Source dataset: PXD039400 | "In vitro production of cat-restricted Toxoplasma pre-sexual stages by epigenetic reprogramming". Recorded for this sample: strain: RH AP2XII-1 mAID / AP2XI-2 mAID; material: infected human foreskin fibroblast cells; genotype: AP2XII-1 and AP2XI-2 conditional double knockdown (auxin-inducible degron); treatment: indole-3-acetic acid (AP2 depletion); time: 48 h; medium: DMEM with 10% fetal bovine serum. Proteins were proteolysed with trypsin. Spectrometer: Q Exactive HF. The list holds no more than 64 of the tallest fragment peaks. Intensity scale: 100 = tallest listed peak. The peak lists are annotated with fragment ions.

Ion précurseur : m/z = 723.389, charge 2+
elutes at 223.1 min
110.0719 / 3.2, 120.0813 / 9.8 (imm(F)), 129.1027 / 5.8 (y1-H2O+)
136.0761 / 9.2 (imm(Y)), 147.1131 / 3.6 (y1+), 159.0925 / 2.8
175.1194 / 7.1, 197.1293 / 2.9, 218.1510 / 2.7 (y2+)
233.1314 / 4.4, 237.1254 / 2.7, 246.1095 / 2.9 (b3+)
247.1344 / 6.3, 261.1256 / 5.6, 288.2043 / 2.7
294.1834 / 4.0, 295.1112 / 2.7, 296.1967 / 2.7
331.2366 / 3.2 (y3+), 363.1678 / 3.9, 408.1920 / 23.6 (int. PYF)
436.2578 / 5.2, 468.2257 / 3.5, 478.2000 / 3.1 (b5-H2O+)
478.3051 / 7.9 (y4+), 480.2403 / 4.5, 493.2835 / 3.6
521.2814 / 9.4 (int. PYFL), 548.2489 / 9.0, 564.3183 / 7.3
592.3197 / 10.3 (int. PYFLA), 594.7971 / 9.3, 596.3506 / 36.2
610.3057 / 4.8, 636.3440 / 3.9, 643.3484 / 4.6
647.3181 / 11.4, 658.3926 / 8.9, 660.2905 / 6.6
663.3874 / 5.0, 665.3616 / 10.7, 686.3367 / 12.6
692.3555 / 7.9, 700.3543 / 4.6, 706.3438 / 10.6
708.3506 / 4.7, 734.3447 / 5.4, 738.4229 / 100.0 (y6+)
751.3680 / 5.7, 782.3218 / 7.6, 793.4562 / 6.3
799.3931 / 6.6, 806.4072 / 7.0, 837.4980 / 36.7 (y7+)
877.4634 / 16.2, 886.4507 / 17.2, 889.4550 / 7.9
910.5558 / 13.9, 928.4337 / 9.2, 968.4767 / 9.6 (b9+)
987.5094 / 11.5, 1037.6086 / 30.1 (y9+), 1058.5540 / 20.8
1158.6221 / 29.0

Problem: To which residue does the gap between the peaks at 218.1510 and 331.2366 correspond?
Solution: Here the gap is 113.0856, a match for leucine or isoleucine (L/I) with its residue mass of 113.0841.

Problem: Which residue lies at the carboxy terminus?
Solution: K, that is, lysine.

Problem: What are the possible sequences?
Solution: SGTYSLVPYFLAK, probability 0.99

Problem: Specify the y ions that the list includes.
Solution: y1, y2, y3, y4, y6, y7 and y9.

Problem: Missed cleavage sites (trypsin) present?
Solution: None.

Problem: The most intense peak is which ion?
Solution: Assignment for m/z 738.4229: y6+, i.e. the last 6 residues (PYFLAK), charge 1+.